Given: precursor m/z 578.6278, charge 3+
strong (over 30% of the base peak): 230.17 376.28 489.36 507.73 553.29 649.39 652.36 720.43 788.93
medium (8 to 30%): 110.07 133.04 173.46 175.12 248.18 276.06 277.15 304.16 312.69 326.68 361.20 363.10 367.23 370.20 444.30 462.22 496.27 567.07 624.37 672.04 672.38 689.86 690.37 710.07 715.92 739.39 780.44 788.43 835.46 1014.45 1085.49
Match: [+229.1629]-HEGVSC[+57.0215]DAC[+57.0215]LK[+229.1629] [confident]
Modified residues: a TMT 6/10/11-plex tag on the N-terminus, carbamidomethylation on C6, carbamidomethylation on C9 and a TMT 6/10/11-plex tag on K11
Monoisotopic mass: 1732.8642 Da
Error: -1.5 ppm
Cleavages seen: 10 of 10
Source protein: E3 ubiquitin-protein ligase KCMF1 (KCMF1, Q9P0J7)
Species: Homo sapiens
Neutral mass: 1732.862 Da
Stretches of unproven order: none
Fragment annotation:
| m/z | ion |
|---|---|
| 110.07 | imm(H) |
| 133.04 | imm(C(cam)) |
| 230.17 | whole tag |
| 276.06 | int(C[+57.0215]D) |
| 277.15 | b3++ |
| 326.68 | b4++ |
| 361.20 | b5-H2O++ |
| 363.10 | int(SC[+57.0215]D) |
| 367.23 | b1+ |
| 370.20 | b5++ |
| 376.28 | y1+ |
| 489.36 | y2+ |
| 496.27 | b2+ |
| 507.73 | b7++ |
| 553.29 | b3+ |
| 624.37 | a4+ |
| 649.39 | y3+ |
| 652.36 | b4+ |
| 720.43 | y4+ |
| 739.39 | b5+ |
| 835.46 | y5+ |
| 1014.45 | b7+ |
| 1085.49 | b8+ |

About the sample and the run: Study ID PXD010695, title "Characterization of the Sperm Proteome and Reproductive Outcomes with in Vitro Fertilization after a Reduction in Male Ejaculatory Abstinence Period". This sample is of Homo sapiens origin. Recorded for this sample: material: sperm from semen; clinical group: normal. The proteins were cleaved with trypsin. Note that the data were acquired on Orbitrap Fusion with HCD fragmentation.